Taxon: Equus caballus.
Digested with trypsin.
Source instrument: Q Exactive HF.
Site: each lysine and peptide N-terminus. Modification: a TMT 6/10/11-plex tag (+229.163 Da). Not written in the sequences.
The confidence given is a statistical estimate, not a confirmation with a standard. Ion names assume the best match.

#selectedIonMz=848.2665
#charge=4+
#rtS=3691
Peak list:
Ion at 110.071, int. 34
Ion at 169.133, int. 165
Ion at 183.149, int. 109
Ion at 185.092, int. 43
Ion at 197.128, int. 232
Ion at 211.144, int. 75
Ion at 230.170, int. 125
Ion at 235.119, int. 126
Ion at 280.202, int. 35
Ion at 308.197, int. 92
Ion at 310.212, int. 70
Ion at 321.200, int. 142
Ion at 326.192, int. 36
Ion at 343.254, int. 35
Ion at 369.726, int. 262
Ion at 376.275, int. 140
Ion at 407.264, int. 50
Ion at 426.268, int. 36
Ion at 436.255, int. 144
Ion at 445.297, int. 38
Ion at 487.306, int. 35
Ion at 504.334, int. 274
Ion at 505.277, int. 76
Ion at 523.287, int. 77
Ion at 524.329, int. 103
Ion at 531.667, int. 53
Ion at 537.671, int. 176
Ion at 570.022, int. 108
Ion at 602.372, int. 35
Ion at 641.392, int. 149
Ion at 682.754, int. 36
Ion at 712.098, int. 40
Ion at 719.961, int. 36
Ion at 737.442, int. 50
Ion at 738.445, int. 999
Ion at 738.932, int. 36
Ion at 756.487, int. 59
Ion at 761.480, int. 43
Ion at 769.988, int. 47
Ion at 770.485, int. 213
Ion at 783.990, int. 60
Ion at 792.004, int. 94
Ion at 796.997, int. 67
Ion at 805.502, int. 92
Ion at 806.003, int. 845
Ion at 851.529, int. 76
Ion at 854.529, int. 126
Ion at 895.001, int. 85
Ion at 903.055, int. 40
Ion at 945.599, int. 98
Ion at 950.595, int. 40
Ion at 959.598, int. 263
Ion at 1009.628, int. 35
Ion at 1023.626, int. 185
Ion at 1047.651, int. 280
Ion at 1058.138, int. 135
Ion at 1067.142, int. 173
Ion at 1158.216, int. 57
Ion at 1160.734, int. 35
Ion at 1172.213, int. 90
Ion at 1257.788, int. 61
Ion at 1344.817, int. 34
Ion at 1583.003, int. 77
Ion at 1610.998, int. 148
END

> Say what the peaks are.
376.275	y1 +K
504.334	y2 +Q
641.392	y3 +H
321.200	y3(2+)
738.445	y4 +P
369.726	y4(2+)
851.529	y5 +I
426.268	y5(2+)
950.595	y6 +V
1047.651	y7 +P
524.329	y7(2+)
1160.734	y8 +L
1257.788	y9 +P
1344.817	y10 +S
719.961	b9(2+)
770.485	b10(2+) +T
1610.998	b11 +A
806.003	b11(2+)
537.671	b11(3+)
854.529	b12(2+) +P
570.022	b12(3+)
903.055	b13(2+) +P
602.372	b13(3+)
959.598	b14(2+) +I
1023.626	b15(2+) +Q
682.754	b15(3+)
1067.142	b16(2+) +S
1172.213	b18(2+) +PL
487.306	y2-17
761.480	b10-18(2+)
796.997	b11-18(2+)
1058.138	b16-18(2+)
1583.003	a11
169.133	internal PV-28
183.149	internal PI-28
185.092	internal SP
197.128	internal PV
211.144	internal PI
235.119	internal PH
308.197	internal PIP
310.212	internal LPV
407.264	internal PLPV
436.255	internal PPIQ
523.287	internal PPIQS
110.071	imm. H
230.170	cleaved tag

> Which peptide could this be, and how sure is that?
SKRPIPISTTAPPIQSPLPVIPHQK (prob. 99%)

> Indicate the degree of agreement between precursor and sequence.
Referenced to the computed m/z of 848.2706, the error is -4.8 ppm.